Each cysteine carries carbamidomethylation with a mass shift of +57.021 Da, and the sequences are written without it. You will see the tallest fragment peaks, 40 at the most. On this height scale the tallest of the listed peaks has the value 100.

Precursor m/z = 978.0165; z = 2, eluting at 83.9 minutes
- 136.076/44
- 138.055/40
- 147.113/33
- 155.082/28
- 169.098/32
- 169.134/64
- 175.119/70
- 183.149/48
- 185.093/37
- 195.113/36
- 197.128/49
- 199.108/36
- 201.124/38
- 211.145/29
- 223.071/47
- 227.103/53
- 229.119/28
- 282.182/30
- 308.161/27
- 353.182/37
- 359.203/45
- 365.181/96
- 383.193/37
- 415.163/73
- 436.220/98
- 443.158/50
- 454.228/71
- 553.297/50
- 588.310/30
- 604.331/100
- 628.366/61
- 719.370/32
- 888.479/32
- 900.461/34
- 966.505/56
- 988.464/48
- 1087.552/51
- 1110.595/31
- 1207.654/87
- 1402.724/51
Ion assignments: y_1 +R = 175.119, y_3 +PS = 359.203, y_5 +TQ = 588.310, y_9 = 988.464, y_10 +V = 1087.552, y_13 +TTL = 1402.724, b_4 = 383.193, b_5 +A = 454.228, b_6 +V = 553.297, b_4-H2O = 365.181, b_5-H2O = 436.220
Rank 1: [-17.0265]-QVATAVTTLVEAAETQPSR
How sure: 90%
Modifications: cyclisation to pyroglutamate on the N-terminus; Calculated monoisotopic mass: 1954.0007 Da; Matched intensity: 33%; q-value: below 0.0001; From protein: Epiplakin 1 (EPPK1, A0ABI7VST6); Species: Felis catus; Observed mass: 1954.018 Da; Order taken from the database: Q1-T4, T7-L9, E11-E14, T15-Q16, P17-S18

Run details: The sample material stems from Felis catus. Recorded for this sample: material: brain tissue; health: healthy. Proteins were cut into peptides with trypsin. The measurements used Q Exactive HF as the mass spectrometer and HCD for fragmentation.